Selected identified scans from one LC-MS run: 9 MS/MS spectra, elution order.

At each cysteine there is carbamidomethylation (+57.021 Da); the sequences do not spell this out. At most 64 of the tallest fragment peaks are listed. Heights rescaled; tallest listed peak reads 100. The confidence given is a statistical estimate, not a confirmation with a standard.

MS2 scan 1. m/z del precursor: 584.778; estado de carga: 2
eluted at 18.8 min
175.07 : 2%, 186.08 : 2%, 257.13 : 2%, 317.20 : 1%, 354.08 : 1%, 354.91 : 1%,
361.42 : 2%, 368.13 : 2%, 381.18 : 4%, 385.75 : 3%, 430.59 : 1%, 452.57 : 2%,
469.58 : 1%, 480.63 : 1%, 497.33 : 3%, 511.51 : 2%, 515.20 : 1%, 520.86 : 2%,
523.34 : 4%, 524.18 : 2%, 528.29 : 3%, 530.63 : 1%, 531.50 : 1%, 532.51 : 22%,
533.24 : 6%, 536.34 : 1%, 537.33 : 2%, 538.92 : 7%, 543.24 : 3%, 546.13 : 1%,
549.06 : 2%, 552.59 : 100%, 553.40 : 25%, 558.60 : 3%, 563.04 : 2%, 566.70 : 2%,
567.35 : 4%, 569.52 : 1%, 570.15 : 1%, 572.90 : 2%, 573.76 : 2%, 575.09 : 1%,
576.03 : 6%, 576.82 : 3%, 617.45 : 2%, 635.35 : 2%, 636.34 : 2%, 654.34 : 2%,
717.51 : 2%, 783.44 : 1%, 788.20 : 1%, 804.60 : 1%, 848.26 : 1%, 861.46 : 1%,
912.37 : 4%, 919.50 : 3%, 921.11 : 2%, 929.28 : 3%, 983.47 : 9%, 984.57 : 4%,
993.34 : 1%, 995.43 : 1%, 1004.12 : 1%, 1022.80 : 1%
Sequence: GKAEEMAASM(ox)K [0.90]
Neutral mass: 1167.541 Da
Peak annotations: 381.18 [y3]; 497.33 [b5-H2O]; 523.34 [y5]; 524.18 [y5+i]; 576.03 [precursor-H2O²⁺]; 654.34 [y6]; 717.51 [b7]; 912.37 [y8]; 983.47 [y9]; 984.57 [y9+i]

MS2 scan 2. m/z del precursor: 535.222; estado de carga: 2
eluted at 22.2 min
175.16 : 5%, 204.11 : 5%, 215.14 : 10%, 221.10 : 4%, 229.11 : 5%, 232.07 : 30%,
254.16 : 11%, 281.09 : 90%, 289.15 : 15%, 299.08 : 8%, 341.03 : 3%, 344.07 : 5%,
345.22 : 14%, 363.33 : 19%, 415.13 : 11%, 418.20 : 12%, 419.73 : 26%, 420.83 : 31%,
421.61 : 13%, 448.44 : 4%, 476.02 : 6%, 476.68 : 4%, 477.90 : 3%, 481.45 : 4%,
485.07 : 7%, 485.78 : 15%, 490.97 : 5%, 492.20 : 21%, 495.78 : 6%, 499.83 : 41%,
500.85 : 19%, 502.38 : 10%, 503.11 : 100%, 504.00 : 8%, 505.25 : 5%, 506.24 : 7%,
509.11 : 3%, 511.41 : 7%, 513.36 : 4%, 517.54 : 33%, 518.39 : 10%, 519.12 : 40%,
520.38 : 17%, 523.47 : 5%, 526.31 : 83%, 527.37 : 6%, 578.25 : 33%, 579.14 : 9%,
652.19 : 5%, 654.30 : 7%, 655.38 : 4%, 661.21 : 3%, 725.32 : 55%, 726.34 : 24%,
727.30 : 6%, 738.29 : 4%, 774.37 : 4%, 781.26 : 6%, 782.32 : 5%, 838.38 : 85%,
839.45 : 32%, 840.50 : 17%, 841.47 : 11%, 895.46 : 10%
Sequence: ACLM(ox)CEGGR [0.99]
Neutral mass: 1068.429 Da
Peak annotations: 175.16 [y1]; 204.11 [a2]; 215.14 [y2-NH3]; 232.07 [b2 or y2]; 289.15 [y3]; 345.22 [b3]; 363.33 [y6²⁺]; 418.20 [y4]; 419.73 [y7²⁺]; 492.20 [b4]; 499.83 [y8²⁺]; 526.31 [precursor-H2O²⁺]; 578.25 [y5]; 579.14 [y5+i]; 652.19 [b5]; 725.32 [y6]; 726.34 [y6+i]; 781.26 [b6]; 838.38 [y7]; 839.45 [y7+i]; 895.46 [b8]

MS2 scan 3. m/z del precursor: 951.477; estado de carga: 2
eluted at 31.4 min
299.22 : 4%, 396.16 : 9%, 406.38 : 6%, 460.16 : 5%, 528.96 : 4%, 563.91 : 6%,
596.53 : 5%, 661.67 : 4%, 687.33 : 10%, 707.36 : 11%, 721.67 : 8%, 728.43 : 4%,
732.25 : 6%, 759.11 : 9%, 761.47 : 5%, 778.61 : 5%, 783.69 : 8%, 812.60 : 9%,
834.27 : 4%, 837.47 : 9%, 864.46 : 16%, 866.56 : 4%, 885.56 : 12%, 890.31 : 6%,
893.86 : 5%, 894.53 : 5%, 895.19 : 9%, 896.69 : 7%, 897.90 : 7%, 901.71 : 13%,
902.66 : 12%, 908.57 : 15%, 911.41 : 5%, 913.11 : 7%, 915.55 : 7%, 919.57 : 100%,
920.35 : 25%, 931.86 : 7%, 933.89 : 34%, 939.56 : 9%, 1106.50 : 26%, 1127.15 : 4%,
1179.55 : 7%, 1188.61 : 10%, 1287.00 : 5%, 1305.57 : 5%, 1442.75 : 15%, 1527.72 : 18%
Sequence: GAM(ox)LAHKASEEGVMVAER [0.90]
Neutral mass: 1900.939 Da
Peak annotations: 460.16 [b5]; 687.33 [y6-NH3]; 707.36 [b7-H2O]; 721.67 [y13²⁺]; 761.47 [y7]; 864.46 [b17²⁺]; 866.56 [b9-NH3]; 890.31 [y8]; 1106.50 [y10]; 1305.57 [y12]; 1442.75 [y13]; 1527.72 [b15]

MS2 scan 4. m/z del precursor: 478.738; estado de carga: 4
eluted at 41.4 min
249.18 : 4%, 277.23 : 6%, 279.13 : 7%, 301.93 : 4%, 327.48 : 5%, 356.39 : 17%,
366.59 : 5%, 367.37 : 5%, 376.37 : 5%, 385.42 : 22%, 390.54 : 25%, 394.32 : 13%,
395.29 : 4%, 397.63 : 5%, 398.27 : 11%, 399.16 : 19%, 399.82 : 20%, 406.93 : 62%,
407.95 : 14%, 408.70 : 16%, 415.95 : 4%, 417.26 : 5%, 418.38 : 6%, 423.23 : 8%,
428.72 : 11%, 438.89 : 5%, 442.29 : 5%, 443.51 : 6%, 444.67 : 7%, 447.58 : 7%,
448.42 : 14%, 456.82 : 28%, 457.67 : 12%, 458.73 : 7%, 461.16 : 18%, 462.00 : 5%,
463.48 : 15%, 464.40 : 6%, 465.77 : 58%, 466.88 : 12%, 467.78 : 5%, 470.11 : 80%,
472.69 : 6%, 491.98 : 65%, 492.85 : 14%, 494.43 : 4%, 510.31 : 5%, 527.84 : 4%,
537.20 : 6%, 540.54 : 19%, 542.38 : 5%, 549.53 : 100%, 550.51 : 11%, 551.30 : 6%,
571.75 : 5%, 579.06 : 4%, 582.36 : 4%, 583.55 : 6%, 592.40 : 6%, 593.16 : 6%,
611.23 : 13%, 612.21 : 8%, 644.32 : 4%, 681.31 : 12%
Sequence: EGRGDNWDGLTGTAGIHR [0.99]
Neutral mass: 1910.923 Da
Peak annotations: 356.39 [y7²⁺]; 406.93 [y8²⁺]; 428.72 [y12³⁺]; 463.48 [y9²⁺]; 465.77 [b8²⁺]; 491.98 [y10²⁺]; 549.53 [y11²⁺]; 611.23 [b6-H2O]

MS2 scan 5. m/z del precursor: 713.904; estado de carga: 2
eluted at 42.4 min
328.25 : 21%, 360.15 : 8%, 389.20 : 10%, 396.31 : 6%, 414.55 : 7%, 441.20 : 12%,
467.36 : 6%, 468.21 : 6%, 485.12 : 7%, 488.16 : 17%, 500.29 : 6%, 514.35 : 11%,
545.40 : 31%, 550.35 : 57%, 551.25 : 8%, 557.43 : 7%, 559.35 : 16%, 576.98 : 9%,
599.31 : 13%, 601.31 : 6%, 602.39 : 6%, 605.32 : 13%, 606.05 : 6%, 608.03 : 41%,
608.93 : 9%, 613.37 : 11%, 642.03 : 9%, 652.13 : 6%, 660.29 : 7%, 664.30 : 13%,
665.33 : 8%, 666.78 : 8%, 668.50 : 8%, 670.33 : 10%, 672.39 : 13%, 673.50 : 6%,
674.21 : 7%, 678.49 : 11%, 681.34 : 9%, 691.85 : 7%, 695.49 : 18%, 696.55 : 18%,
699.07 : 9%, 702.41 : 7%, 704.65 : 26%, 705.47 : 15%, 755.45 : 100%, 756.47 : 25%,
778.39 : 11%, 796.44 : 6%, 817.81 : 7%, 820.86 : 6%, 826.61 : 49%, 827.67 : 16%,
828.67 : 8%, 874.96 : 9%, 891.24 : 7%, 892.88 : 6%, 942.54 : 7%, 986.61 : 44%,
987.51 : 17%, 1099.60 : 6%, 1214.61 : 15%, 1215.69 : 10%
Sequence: VIDLCAPIGKGQR [0.99]
Neutral mass: 1425.793 Da
Peak annotations: 328.25 [b3]; 360.15 [y3]; 441.20 [b4]; 488.16 [y4]; 545.40 [y5]; 550.35 [y10²⁺]; 601.31 [b5]; 608.03 [y11²⁺]; 672.39 [b6]; 673.50 [b6+i]; 755.45 [y7]; 756.47 [y7+i]; 826.61 [y8]; 827.67 [y8+i]; 986.61 [y9]; 987.51 [y9+i]; 1099.60 [y10]; 1214.61 [y11]; 1215.69 [y11+i]

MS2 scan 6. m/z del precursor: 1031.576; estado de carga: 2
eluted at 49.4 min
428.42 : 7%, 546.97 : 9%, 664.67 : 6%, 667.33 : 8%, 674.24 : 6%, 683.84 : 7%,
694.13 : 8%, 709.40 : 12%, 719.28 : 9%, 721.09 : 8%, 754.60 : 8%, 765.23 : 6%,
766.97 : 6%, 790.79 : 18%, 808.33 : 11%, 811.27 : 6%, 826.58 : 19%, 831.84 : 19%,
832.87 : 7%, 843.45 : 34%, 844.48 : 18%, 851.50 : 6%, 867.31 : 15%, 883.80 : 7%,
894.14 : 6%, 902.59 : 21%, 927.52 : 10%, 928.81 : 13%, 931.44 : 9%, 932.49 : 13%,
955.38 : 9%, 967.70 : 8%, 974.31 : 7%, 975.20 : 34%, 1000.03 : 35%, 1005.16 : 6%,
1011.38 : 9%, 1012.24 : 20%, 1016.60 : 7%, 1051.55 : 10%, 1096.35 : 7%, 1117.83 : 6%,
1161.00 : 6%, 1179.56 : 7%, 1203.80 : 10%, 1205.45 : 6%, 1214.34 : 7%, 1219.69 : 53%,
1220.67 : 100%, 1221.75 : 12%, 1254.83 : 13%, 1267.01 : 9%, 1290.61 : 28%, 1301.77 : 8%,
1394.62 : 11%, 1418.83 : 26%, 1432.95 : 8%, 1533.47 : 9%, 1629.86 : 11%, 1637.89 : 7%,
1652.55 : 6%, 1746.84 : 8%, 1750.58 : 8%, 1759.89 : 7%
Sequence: TVINTDKAPAAIGTYSQAIK [0.90]
Neutral mass: 2061.137 Da
Peak annotations: 428.42 [b4]; 709.40 [y6]; 843.45 [b8]; 844.48 [b8+i]; 867.31 [y8]; 931.44 [y18²⁺]; 1051.55 [y10]; 1219.69 [y12]; 1290.61 [y13]; 1418.83 [y14]

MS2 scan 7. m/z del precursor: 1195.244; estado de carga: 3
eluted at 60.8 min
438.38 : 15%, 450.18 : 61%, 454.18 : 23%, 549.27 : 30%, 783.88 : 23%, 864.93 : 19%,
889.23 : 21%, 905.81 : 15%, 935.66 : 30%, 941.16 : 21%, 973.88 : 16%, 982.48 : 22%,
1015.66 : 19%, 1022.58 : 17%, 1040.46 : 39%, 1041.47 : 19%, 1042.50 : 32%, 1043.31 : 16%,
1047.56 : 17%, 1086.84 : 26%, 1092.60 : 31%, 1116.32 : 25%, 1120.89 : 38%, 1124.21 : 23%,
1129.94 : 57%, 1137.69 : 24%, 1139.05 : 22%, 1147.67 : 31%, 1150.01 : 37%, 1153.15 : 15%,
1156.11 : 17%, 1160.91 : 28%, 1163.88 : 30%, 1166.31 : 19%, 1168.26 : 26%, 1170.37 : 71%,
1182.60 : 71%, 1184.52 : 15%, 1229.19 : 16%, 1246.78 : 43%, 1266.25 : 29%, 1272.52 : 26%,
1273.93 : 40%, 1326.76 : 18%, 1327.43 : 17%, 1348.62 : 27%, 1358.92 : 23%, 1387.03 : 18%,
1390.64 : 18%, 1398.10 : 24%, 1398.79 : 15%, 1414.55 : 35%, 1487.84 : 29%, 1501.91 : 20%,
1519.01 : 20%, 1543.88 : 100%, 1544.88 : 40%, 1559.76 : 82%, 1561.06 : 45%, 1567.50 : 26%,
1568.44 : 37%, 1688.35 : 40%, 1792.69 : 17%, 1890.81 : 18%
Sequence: LRDDSPEVQSAQSSYEM(ox)TPAEVEEVQLVSSTR [0.90]
Neutral mass: 3582.710 Da
Peak annotations: 450.18 [y4]; 549.27 [y5]; 1022.58 [b9-H2O]; 1040.46 [b9]; 1041.47 [b9+i]; 1042.50 [y18²⁺]; 1129.94 [y20²⁺]; 1147.67 [y10]; 1229.19 [y22²⁺]; 1246.78 [y11]; 1272.52 [y23²⁺]; 1326.76 [b12]; 1398.10 [b25²⁺]; 1543.88 [y14]; 1544.88 [y14+i]; 1792.69 [b16]

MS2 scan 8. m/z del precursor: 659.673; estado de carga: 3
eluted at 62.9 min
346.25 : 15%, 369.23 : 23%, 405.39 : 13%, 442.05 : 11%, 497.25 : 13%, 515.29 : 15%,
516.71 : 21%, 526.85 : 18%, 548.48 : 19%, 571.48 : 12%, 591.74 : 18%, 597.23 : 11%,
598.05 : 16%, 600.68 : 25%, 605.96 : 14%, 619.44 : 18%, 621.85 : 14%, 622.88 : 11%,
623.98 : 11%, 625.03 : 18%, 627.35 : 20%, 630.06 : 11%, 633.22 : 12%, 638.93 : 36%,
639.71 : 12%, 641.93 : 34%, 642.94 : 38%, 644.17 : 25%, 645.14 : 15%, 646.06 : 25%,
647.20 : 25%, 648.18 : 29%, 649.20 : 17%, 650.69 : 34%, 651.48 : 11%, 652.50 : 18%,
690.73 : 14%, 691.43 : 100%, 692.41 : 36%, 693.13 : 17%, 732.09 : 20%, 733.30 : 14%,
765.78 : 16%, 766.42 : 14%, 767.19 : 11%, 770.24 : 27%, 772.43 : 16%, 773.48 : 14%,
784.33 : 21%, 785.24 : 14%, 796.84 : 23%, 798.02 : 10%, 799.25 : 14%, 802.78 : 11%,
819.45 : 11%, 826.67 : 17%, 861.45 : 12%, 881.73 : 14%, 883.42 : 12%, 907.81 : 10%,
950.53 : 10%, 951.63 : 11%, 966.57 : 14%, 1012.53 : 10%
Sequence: YTSYPTAVQFQPGVGSFK [0.90]
Neutral mass: 1975.997 Da
Peak annotations: 497.25 [b4-H2O or b9-H2O²⁺]; 515.29 [b4]; 597.23 [y11²⁺]; 691.43 [y7]; 732.09 [y14²⁺]; 784.33 [b7]; 819.45 [y8]; 883.42 [b8]; 966.57 [y9]

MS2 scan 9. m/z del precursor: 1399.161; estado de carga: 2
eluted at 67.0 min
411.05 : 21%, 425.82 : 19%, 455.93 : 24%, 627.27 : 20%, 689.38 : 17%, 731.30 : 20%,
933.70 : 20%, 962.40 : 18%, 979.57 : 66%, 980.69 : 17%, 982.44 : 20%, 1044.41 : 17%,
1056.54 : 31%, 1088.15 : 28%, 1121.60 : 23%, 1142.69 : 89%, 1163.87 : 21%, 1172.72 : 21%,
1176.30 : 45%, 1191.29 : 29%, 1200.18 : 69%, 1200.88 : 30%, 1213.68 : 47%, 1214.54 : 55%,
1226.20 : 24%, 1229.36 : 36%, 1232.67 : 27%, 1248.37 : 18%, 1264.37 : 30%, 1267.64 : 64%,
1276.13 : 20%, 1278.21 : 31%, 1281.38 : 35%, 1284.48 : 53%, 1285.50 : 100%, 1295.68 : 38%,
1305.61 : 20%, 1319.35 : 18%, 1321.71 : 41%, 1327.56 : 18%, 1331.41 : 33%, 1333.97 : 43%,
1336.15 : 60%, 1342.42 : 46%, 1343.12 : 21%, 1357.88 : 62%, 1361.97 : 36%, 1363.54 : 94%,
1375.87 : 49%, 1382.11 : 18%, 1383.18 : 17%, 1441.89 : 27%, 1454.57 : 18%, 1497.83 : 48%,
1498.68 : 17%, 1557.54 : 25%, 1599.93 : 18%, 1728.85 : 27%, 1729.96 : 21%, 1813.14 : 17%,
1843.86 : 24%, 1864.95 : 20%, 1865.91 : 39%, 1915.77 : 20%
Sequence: DNNEQFGQHETGNIAYGYALTDALR [0.90]
Neutral mass: 2796.307 Da
Peak annotations: 731.30 [b6-NH3]; 979.57 [y9]; 980.69 [y9+i]; 1142.69 [y10]; 1213.68 [y11]; 1454.57 [b13-NH3]; 1497.83 [y14]; 1498.68 [y14+i]; 1864.95 [y17]

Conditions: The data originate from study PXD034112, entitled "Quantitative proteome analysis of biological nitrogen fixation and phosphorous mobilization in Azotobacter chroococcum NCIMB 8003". Sample conditions: organism: Azotobacter chroococcum; strain: NCIMB 8003; material: cells. Digestion: trypsin. The spectra come from Orbitrap Fusion, and fragmentation was by CID. The fragment scans are low resolution (about ±0.5 m/z).